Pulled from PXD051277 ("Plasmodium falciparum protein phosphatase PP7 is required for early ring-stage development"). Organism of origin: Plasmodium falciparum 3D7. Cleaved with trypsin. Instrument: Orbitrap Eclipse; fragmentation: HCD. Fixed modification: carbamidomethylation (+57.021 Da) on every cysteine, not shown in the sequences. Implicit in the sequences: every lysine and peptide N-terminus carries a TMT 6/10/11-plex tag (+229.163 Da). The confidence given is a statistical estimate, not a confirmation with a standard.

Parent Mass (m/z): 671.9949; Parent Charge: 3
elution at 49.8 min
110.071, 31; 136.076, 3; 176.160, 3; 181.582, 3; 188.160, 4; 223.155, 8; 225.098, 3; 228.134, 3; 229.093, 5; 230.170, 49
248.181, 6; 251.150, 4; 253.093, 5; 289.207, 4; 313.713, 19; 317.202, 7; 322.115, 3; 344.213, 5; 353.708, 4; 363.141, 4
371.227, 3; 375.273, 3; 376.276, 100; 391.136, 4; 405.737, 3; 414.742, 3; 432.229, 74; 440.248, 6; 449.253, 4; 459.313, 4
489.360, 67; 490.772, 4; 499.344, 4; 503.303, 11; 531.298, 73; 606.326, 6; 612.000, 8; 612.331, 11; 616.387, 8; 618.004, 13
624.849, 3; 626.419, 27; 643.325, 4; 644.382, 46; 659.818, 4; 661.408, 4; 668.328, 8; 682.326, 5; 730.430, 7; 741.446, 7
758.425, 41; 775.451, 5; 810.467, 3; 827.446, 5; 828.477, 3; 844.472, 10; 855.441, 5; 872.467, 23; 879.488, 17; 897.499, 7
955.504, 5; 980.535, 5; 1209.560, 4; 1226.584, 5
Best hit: SDVINNM[Oxidation]S[Phospho]SDHIK
Confidence: highly likely, 90%
Alternatives: SDVINNM[Oxidation]SS[Phospho]DHIK - less likely, 5%
PTMs: oxidation on M7 and phosphorylation on S8
Elemental formula: C75[13C]8H139N20[15N]2O31PS
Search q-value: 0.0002
Protein: Uncharacterized protein (PF3D7_0410900, Q9U0H9)
Protein's organism: Plasmodium falciparum
Measured neutral mass: 2012.963 Da
Residues whose order the peaks leave open: M7-S8
Interpreted peaks (best match):
110.071, 31 [immonium H]; 136.076, 3 [none]; 176.160, 3 [none]; 181.582, 3 [none]; 188.160, 4 [none]; 223.155, 8 [internal HI-CO]; 225.098, 3 [internal DH-CO]; 228.134, 3 [internal IN]; 229.093, 5 [internal NN]; 230.170, 49 [cleaved tag]
248.181, 6 [none]; 251.150, 4 [internal HI]; 253.093, 5 [internal DH]; 289.207, 4 [a1]; 313.713, 19 [y3^2+]; 317.202, 7 [b1]; 322.115, 3 [none]; 344.213, 5 [none]; 353.708, 4 [none]; 363.141, 4 [none]
371.227, 3 [y4^2+]; 375.273, 3 [none]; 376.276, 100 [y1]; 391.136, 4 [none]; 405.737, 3 [y5-H2O^2+]; 414.742, 3 [y5^2+]; 432.229, 74 [b2]; 440.248, 6 [none]; 449.253, 4 [y6-H3PO4^2+]; 459.313, 4 [none]
489.360, 67 [y2]; 490.772, 4 [none]; 499.344, 4 [none]; 503.303, 11 [a3]; 531.298, 73 [b3]; 606.326, 6 [none]; 612.000, 8 [none]; 612.331, 11 [none]; 616.387, 8 [a4]; 618.004, 13 [none]
624.849, 3 [none]; 626.419, 27 [y3]; 643.325, 4 [none]; 644.382, 46 [b4]; 659.818, 4 [none]; 661.408, 4 [none]; 668.328, 8 [none]; 682.326, 5 [none]; 730.430, 7 [a5]; 741.446, 7 [y4]
758.425, 41 [b5]; 775.451, 5 [none]; 810.467, 3 [y5-H2O]; 827.446, 5 [none]; 828.477, 3 [y5]; 844.472, 10 [a6]; 855.441, 5 [b6-NH3]; 872.467, 23 [b6]; 879.488, 17 [none]; 897.499, 7 [y6-H3PO4]
955.504, 5 [b7-CH4SO]; 980.535, 5 [none]; 1209.560, 4 [none]; 1226.584, 5 [none]